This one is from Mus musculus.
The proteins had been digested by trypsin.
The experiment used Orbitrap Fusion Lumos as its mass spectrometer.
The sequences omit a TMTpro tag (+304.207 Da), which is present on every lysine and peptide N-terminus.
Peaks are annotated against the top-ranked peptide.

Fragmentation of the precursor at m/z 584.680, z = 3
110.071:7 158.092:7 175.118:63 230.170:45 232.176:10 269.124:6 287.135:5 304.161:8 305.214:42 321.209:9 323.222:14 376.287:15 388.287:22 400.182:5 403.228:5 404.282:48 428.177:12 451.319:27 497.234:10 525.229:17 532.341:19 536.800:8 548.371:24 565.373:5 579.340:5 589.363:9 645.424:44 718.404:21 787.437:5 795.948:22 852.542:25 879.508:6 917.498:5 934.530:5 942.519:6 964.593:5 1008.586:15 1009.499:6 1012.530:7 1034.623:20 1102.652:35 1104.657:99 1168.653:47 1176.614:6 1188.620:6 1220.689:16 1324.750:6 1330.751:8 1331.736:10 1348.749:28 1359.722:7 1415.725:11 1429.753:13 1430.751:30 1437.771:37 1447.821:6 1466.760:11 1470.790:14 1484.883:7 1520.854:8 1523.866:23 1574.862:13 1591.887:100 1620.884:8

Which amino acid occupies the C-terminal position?
Residue: arginine (R).

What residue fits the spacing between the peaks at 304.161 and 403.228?
Measured gap 99.067 versus residue mass 99.068: a match to valine (V).

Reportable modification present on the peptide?
No.

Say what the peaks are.
mz,ion
175.118,y1 +R
304.161,y2 +E
403.228,y3 +V
1034.623,y6 +AQK
1220.689,y8 +GE
1348.749,y9 +Q
404.282,b1 +V
532.341,b2 +Q
589.363,b3 +G
718.404,b4 +E
917.498,b6 +AQ
158.092,y1-NH3
287.135,y2-NH3
376.287,a1
305.214,cleaved tag

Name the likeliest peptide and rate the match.
VQGEAQKVER
Match probability: 99%